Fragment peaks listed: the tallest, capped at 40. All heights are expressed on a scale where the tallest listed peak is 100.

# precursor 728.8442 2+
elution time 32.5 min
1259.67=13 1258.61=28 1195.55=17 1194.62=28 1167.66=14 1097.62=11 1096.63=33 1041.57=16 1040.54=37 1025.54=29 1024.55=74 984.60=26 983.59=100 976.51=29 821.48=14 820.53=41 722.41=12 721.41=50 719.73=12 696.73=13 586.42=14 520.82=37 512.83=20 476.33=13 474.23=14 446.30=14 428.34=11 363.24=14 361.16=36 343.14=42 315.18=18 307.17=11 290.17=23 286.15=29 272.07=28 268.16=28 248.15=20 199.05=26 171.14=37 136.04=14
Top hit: VVSMPSM(ox)ELYER
Reliability: probable, 85%
Share of listed intensity explained: 28%; Backbone bonds with an ion: 3 of 11; Order taken from the database: P5-R12
Fragment matches: 1040.54 [y8], 520.82 [y8++], 586.42 [y9++], 1258.61 [y10], 199.05 [b2], 286.15 [b3], 268.16 [b3-H2O], 171.14 [a2], 719.73 [precursor-H2O++], 136.04 [imm(Y)], 1041.57 [y8 13C], 1259.67 [y10 13C]

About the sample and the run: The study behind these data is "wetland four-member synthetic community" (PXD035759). Experimental condition: organism: Ruminiclostridium cellulolyticum + Desulfovibrio vulgaris + Methanospirillum hungatei + Methanosaeta concilii; strain: H10 + Hildenborough + JF-1 + GP6; material: cells (quad-culture cell pellet); medium: modified VM medium with 10 g/L cellulose. The digestion used trypsin. Data were collected with HCD fragmentation on LTQ Orbitrap Elite. Expect fragment mass errors of up to 0.5 m/z.